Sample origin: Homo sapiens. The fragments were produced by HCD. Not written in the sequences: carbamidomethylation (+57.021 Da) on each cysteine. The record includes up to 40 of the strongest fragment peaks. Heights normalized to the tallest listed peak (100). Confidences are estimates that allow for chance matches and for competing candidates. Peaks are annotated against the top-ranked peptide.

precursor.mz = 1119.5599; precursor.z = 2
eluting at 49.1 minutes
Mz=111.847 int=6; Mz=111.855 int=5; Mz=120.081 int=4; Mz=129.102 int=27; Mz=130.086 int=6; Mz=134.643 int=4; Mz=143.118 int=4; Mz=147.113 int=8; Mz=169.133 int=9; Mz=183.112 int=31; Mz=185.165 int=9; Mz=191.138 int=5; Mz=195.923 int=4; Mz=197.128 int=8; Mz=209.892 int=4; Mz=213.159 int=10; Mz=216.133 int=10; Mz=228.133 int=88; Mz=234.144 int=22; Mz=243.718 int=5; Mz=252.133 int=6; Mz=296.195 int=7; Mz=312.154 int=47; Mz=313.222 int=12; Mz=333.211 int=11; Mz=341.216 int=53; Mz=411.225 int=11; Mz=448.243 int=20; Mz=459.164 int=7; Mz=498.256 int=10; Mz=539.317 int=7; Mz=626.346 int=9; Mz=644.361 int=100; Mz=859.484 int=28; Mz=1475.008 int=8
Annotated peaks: 644.361 (y(6)) | 312.154 (PVD internal) | 859.484 (y(8)) | 129.102 (y(1)-18) | 234.144 (y(2)) | 448.243 (y(4)) | 411.225 (PVDV internal) | 333.211 (y(3)) | 216.133 (y(2)-18) | 498.256 (PVDVS internal) | 626.346 (y(6)-18) | 147.113 (y(1)) | 130.086 (y(1)-17) | 120.081 (imm(F))
Shortlist: {"(+42.01)-AVLVCDMSSNFLSKPVDVSK": "90%"}
Modified residues: acetylation on the N-terminus
Calculated mass: 2237.1072 Da
Precursor mass error: -0.9 ppm
Intensity explained: 52%
Taxon: Homo sapiens
Order not shown by the fragments: A1-L12, S13-K14, P15-V16